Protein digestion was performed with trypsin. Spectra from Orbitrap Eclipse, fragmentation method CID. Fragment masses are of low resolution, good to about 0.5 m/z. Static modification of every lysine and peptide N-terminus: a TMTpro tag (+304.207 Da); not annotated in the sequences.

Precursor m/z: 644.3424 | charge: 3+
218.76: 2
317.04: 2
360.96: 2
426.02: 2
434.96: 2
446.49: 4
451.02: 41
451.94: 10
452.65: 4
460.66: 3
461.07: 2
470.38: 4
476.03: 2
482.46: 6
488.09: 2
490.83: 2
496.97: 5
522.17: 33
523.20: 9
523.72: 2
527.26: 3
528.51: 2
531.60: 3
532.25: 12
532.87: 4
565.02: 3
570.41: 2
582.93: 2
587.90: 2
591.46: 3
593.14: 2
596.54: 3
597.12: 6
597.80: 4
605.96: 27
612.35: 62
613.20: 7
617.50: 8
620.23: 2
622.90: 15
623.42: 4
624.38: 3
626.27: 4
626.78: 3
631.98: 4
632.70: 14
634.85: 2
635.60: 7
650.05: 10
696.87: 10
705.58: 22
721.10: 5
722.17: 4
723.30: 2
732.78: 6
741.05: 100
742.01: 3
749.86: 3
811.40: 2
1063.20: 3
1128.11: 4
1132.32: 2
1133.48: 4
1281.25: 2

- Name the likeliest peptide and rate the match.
  DATTGQNAM(+15.99)AQAK (prob. 99%)

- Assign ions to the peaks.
  451.02 y(1) | 451.94 y(1) iso1 | 490.83 b(2) | 522.17 y(2) | 523.20 y(2) iso1 | 527.26 y(7)²⁺ | 532.25 b(8)²⁺ | 596.54 b(9)-H2O²⁺ | 605.96 b(9)²⁺ | 632.70 b(10)-NH3²⁺ or b(10)-H2O²⁺ | 650.05 y(3) | 705.58 b(11)²⁺ | 721.10 y(4) | 741.05 b(12)²⁺ | 1063.20 b(8) | 1281.25 b(10)

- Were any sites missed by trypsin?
  It has none.

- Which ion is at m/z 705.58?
  mz=705.58; ion=b(11)²⁺; description=the first 11 residues (DATTGQNAMAQ), charge 2+

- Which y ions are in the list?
  y1, y2, y3, y4 and y7.

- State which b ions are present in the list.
  b2, b8, b9, b10, b11 and b12.